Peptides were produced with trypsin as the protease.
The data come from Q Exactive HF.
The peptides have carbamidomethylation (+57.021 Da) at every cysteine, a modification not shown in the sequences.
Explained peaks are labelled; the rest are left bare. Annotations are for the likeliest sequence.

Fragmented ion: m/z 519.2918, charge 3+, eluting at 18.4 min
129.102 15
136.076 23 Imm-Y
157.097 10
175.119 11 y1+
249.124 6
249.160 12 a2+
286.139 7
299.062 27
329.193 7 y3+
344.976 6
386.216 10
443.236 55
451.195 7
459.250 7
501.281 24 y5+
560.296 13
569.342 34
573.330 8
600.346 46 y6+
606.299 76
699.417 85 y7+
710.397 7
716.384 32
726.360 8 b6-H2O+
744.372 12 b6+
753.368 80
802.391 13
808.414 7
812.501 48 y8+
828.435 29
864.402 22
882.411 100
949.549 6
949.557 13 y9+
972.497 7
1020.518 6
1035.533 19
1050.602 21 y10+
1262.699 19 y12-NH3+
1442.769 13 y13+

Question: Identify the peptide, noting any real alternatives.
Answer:
1. LYQTTHIVVATPGR: high, 99%

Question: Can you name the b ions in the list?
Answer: b6.

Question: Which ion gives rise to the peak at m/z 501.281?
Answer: That peak, m/z 501.281, is y5+: the last 5 residues (ATPGR), charge 1+.

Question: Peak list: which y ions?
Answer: y1, y3, y5, y6, y7, y8, y9, y10 and y13.

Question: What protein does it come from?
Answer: RNA helicase (CHLRE_04g223850v5, A8IT25), residues 146 to 159.